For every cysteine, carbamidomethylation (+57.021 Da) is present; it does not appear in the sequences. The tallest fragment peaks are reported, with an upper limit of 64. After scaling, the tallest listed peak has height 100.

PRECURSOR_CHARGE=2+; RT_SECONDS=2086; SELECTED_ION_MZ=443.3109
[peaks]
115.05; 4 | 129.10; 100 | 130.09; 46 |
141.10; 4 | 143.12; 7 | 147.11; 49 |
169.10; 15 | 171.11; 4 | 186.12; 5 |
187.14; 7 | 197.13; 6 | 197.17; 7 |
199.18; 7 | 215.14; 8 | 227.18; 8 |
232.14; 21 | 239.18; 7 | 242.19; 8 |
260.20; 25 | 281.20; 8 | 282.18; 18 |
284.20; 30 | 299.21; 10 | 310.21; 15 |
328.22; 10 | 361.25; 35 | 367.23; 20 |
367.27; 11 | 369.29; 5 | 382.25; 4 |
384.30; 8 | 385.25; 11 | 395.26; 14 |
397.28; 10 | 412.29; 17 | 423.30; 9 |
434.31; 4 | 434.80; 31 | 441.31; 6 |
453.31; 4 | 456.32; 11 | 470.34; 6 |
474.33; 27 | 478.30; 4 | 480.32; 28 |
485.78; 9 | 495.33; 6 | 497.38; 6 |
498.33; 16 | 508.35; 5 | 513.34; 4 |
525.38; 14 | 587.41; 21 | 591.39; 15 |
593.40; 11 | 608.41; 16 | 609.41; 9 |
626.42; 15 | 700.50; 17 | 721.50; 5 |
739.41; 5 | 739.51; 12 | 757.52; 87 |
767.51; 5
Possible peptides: {"KGLILTLK": "secure, 99%"}
PTMs: none; Chemical formula: C42H80N10O10; Calculated mass: 884.6059 Da; Error: +1.5 ppm; Intensity explained: 77%; Cleavages seen: 7 of 7; From protein: Phenazine biosynthesis-like domain-containing protein (PBLD, P30039); Location: 194-201; Species: Homo sapiens
Identified fragments: y1-H2O (129.10), y1-NH3 (130.09), int GL-CO (143.12), y1 (147.11), b2-NH3 (169.10), int GL (171.11), b2 (186.12), int LT-CO (187.14), int LT-H2O (197.13), int LI-CO (199.18), int LT (215.14), int LI (227.18), y2-H2O (242.19), y2 (260.20), b3-H2O (281.20), b3-NH3 (282.18), int GLI (284.20), b3 (299.21), int ILT-H2O (310.21), int ILT (328.22), y3 (361.25), a4 (384.30), b4-NH3 (395.26), int GLIL (397.28), b4 (412.29), parent-H2O++ (434.31), parent-NH3++ (434.80), int LILT (441.31), y4-H2O (456.32), y4 (474.33), a5 (497.38), b5-NH3 (508.35), b5 (525.38), y5 (587.41), b6-H2O (608.41), b6 (626.42), y6 (700.50), b7-H2O (721.50), b7 (739.51), y7 (757.52)

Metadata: Sample species: Homo sapiens. The fragments were produced by HCD.